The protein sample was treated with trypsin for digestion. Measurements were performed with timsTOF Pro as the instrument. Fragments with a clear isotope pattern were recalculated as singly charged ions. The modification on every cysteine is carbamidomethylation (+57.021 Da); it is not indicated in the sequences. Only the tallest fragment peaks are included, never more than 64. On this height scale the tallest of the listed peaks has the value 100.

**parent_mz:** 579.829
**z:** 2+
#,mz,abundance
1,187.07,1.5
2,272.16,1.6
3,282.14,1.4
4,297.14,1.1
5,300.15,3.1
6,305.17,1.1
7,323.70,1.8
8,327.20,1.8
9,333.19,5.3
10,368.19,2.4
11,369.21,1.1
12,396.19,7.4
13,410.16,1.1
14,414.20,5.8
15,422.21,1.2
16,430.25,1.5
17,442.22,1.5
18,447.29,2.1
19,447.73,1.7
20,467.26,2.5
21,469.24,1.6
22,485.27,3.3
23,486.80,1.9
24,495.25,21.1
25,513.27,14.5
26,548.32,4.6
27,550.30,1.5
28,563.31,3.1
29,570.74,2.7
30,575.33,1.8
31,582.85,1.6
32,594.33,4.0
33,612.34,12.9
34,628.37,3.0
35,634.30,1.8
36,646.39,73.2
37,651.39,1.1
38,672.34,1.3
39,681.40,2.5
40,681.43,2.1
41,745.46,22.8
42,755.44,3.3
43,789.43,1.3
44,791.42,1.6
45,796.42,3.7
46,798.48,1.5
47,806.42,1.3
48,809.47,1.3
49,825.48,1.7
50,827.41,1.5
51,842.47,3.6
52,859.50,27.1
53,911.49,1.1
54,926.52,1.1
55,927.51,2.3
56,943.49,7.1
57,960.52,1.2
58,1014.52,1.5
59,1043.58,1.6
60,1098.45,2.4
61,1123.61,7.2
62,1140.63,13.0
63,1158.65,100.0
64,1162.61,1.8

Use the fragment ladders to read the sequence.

The neutral mass of the precursor (m/z 579.829, 2+) is 1157.643 Da.

In the y series, reading runs from the C-terminus and begins at water plus a proton (19.018):
y 333.19: +314.17 = a gap that may be K + W (this step gives no order)
y 646.39: +313.20 = an open gap
y 745.46: +99.07 = V
y 859.50: +114.04 = N
How far from the last y ion to MH+? 299.15 = a gap that may be L/I + W (this step gives no order)

b series, reading in from the N-terminus, initial value a proton (1.007):
b 187.07: +186.06 = a gap that may be W, or A + D, or E + G (this step gives no order)
b 300.15: +113.08 = L/I
b 414.20: +114.05 = N
b 513.27: +99.07 = V
b 612.34: +99.07 = V
b 927.51: +315.17 = an open gap
MH+ - H2O - last b ion: 213.13 = a gap that may be G + R, or N + V (this step gives no order)

Between the cleavages of b 612.34 and y 333.19, by the precursor mass: 214.13 = a gap that may be L/I + T (this step gives no order)
Between the cleavages of b 927.51 and y 333.19, by the precursor mass: 101.04 = T

So far the sequence reads <gap 186.06>LNVV<gap 214.13>T<gap 213.13>, with masses in place of the unread parts. Read L as L or I.

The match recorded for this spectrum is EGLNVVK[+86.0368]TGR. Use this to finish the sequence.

186.06 Da is EG, whose residues add up to 186.064.
214.13 Da is K[+86.0368], whose residues add up to 214.132.
213.13 Da is GR, whose residues add up to 213.123.
Peptide mass: 1157.640 Da (calculated).

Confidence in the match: 90%
Peak identities: {"b2": 187.07, "a3": 272.16, "b3-H2O": 282.14, "b3": 300.15, "y5++": 323.70, "y3": 333.19, "b4-H2O": 396.19, "b4": 414.20, "y7++": 430.25, "a5": 485.27, "y8++": 486.80, "b5-H2O": 495.25, "b5": 513.27, "b6-H2O": 594.33, "b6": 612.34, "y5-H2O": 628.37, "y5": 646.39, "y6": 745.46, "y7-NH3": 842.47, "y7": 859.50, "b8": 927.51, "p": 1158.65}